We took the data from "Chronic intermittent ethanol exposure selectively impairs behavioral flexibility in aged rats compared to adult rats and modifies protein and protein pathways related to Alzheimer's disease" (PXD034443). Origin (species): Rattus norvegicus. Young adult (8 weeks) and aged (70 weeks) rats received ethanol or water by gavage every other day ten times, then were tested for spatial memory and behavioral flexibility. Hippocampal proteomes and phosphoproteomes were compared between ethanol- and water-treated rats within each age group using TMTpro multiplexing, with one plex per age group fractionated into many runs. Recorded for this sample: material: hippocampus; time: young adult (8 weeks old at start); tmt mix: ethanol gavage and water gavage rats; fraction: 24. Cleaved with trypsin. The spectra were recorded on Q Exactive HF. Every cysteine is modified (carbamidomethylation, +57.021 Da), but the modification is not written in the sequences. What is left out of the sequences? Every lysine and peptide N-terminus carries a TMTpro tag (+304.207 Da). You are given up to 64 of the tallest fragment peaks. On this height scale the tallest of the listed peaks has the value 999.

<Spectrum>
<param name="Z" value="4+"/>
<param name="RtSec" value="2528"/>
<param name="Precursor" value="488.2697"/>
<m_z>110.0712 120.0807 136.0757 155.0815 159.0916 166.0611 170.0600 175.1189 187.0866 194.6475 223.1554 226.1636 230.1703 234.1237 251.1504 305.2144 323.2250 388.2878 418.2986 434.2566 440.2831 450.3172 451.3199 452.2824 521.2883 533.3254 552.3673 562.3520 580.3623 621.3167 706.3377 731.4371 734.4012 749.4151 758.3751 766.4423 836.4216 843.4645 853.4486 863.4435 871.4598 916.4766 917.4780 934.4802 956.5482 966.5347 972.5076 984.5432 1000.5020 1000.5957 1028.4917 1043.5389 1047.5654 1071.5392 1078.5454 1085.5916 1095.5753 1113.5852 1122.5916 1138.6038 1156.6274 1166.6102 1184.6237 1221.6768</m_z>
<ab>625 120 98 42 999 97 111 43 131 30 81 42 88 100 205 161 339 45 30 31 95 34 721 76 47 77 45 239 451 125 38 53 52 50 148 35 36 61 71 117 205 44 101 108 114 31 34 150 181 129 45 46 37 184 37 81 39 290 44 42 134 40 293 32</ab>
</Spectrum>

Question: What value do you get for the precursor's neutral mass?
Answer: (m/z − 1.00728) × 4 = 1949.050 Da.

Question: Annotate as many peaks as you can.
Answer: 451.3199 (y1); 226.1636 (y1++); 580.3623 (y2); 766.4423 (y3); 418.2986 (b1); 871.4598 (b6); 984.5432 (b7); 1113.5852 (b8); 1184.6237 (b9); 562.3520 (y2-H2O); 749.4151 (y3-NH3); 758.3751 (y11-NH3++); 853.4486 (b6-H2O); 1095.5753 (b8-H2O); 1166.6102 (b9-H2O); 843.4645 (a6); 956.5482 (a7); 1085.5916 (a8); 1156.6274 (a9); 110.0712 (immonium H); 159.0916 (immonium W); 305.2144 (tag ion)

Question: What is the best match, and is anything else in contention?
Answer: LHGSGDLEAWEK (high)

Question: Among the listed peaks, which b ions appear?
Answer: b1, b6, b7, b8 and b9.

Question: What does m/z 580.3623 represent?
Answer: The identity of the m/z 580.3623 peak is y2: the last 2 residues (EK), charge 1+.

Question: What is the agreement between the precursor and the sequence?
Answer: The computed m/z is 488.2699; the error is therefore -0.3 ppm.

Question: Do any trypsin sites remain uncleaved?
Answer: Zero missed sites.